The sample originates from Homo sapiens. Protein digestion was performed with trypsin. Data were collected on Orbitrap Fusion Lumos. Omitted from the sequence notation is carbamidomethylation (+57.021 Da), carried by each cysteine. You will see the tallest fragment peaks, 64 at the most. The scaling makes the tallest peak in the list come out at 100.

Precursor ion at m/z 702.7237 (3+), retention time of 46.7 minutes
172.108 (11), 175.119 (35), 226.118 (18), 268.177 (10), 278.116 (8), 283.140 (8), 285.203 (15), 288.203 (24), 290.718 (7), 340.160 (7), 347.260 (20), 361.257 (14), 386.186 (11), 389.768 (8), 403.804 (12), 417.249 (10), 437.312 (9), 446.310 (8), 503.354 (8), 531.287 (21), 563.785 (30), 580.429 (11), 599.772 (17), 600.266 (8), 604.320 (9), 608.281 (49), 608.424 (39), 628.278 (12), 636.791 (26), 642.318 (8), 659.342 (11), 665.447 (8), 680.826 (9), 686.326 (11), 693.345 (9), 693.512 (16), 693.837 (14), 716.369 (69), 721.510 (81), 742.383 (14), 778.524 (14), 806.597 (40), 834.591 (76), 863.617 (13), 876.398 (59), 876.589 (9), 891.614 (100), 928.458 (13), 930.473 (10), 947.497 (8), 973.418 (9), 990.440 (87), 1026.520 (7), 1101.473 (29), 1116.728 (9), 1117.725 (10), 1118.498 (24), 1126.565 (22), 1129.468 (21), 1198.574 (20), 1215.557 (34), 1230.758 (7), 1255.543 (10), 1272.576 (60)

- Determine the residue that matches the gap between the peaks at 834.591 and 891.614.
  A difference of 57.023 is observed; it matches glycine (G), residue mass 57.021.

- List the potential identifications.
  KRPIILIGPQNCGQNELR
Probability correct: 99%

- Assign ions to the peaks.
  175.119 -> y1 | 226.118 -> PQ internal | 268.177 -> b2-NH3 | 283.140 -> GPQ internal | 285.203 -> b2 | 288.203 -> y2 | 340.160 -> PQN internal | 361.257 -> b6^2 | 417.249 -> y3 | 437.312 -> PIIL internal | 446.310 -> b8^2 | 531.287 -> y4 | 580.429 -> a5 | 599.772 -> y10-NH3^2 | 608.281 -> y10^2 | 608.424 -> b5 | 628.278 -> y11-NH3^2 | 636.791 -> y11^2 | 642.318 -> y5-NH3 | 659.342 -> y5 | 693.512 -> a6 | 716.369 -> y6 | 721.510 -> b6 | 806.597 -> a7 | 834.591 -> b7 | 863.617 -> a8 | 876.398 -> y7 | 891.614 -> b8 | 973.418 -> y8-NH3 | 990.440 -> y8 | 1101.473 -> y9-NH3 | 1116.728 -> b10 | 1117.725 -> b10+i | 1118.498 -> y9 | 1215.557 -> y10 | 1230.758 -> b11 | 1255.543 -> y11-NH3 | 1272.576 -> y11

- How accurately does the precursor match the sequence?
  Calculated m/z: 702.7249; error: -1.7 ppm.